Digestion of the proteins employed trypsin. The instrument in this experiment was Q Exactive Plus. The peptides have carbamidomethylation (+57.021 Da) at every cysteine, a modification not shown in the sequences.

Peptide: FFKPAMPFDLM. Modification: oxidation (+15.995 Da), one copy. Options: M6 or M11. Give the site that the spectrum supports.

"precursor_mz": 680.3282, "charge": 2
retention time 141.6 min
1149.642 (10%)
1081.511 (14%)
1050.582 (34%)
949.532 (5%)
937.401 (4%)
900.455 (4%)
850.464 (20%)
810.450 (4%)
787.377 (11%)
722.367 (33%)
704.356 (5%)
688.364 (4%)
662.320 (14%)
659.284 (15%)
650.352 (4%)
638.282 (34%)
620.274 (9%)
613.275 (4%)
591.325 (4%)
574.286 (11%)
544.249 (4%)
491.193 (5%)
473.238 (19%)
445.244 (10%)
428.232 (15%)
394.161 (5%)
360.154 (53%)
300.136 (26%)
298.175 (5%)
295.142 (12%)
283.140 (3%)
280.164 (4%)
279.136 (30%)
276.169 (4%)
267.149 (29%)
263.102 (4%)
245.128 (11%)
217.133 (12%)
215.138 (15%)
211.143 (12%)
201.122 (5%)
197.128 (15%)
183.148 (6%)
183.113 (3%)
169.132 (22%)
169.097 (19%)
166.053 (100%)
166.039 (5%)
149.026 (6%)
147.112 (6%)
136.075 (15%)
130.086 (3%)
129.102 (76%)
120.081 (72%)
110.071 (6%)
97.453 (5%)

Putting the modification on M11 matches y1 at 166.053, y5 at 638.282 and b6 at 722.367; putting it on M6 does not. The residue carrying it is M11: FFKPAMPFDLM[+15.9949].

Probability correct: 0.99
Fragment ions: 166.05 y1 | 120.08 Imm-F | 360.15 int. PFD | 638.28 y5 | 722.37 b6 | 279.14 y2 | 267.15 a2 | 300.14 int. PAM | 473.24 int. PFDL | 428.23 int. KPAM | 215.14 y2-CH4SO | 659.28 int. PAMPFD | 1081.51 b9 | 295.14 b2 | 574.29 y5-CH4SO | 620.27 y5-H2O | 491.19 int. MPFD | 394.16 y3 | 704.36 b6-H2O | 937.40 y8 | 591.33 b5